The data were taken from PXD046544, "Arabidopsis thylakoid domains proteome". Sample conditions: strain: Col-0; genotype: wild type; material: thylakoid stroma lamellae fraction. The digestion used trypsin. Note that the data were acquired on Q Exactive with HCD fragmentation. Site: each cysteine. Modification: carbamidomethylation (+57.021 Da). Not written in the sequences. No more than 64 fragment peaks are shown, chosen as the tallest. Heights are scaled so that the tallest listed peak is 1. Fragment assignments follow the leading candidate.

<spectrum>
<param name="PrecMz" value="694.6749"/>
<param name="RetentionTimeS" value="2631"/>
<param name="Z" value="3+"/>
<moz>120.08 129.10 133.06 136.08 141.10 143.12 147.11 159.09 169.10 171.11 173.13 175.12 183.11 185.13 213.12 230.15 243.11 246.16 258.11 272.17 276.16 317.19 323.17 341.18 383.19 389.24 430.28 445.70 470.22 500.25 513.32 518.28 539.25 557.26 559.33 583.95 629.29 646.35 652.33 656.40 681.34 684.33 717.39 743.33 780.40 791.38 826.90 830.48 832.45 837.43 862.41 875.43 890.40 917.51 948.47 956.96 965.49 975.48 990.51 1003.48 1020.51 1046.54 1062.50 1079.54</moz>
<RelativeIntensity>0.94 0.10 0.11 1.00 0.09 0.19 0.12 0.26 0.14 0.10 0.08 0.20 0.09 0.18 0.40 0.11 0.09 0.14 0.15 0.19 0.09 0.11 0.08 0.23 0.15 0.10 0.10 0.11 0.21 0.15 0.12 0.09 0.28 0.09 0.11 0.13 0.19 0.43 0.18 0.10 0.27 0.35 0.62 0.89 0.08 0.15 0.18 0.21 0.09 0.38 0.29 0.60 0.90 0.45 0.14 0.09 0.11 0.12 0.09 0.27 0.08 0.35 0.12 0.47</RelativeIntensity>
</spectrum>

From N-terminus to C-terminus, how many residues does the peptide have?
The peptide is 17 residues long.

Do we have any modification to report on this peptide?
None to report.

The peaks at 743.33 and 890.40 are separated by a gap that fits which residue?
With a residue mass of 147.07, phenylalanine (F) matches the gap of 147.07.

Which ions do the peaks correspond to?
147.11  y1+ +K
276.16  y2+ +E
389.24  y3+ +I
518.28  y4+ +E
681.34  y5+ +Y
341.18  y5++
837.43  y7+ +GV
965.49  y8+ +Q
1079.54  y9+ +N
500.25  b4+
629.29  b5+ +E
743.33  b6+ +N
890.40  b7+ +F
445.70  b7++
1003.48  b8+ +I
129.10  y1-H2O+
948.47  y8-NH3+
1062.50  y9-NH3+
862.41  a7+
975.48  a8+
243.11  internal NQ
120.08  imm F
136.08  imm Y

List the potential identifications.
REDVENFINQGVYEIEK (99%)